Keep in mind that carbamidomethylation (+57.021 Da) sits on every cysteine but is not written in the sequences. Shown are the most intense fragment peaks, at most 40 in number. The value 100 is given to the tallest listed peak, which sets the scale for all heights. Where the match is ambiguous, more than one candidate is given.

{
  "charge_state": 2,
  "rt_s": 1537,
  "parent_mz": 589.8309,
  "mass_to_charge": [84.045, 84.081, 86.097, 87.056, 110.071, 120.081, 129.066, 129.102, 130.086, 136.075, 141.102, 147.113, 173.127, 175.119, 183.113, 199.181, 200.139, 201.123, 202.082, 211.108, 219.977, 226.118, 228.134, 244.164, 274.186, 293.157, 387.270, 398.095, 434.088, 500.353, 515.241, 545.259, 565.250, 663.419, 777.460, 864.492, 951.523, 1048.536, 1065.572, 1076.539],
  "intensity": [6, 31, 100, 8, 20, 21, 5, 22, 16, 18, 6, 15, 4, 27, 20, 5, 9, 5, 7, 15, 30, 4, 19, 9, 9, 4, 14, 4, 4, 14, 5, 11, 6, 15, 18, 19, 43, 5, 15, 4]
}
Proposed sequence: LNSSNYLLVR - firm, 99%
Chemical formula: C52H87N15O16
Calculated monoisotopic mass: 1177.6455 Da
Precursor error: +1.5 ppm
Matched intensity: 58%
Order not fixed by the main ion series: none
Peaks accounted for: 175.119 [y1]; 274.186 [y2]; 387.270 [y3]; 500.353 [y4]; 663.419 [y5]; 777.460 [y6]; 864.492 [y7]; 951.523 [y8]; 1065.572 [y9]; 228.134 [b2]; 1048.536 [y9-NH3]; 211.108 [b2-NH3]; 200.139 [a2]; 202.082 [NS internal]; 86.097 [imm L/I]; 87.056 [imm N]; 136.075 [imm Y]

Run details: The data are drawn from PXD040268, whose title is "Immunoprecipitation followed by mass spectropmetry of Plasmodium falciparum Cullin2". Taxonomy: Plasmodium falciparum 3D7. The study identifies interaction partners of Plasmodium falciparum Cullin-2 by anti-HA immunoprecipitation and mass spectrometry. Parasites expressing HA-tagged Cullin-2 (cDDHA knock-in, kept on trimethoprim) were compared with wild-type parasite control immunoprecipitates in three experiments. Experimental condition: material: asexual blood-stage parasites (saponin-isolated); genotype: PfCullin-2-cDDHA knock-in (HA-tagged); treatment: bait PfCullin-2-HA; extract: anti-HA immunoprecipitate. Enzyme: trypsin. MS2 spectra: HCD, acquired on Q Exactive HF.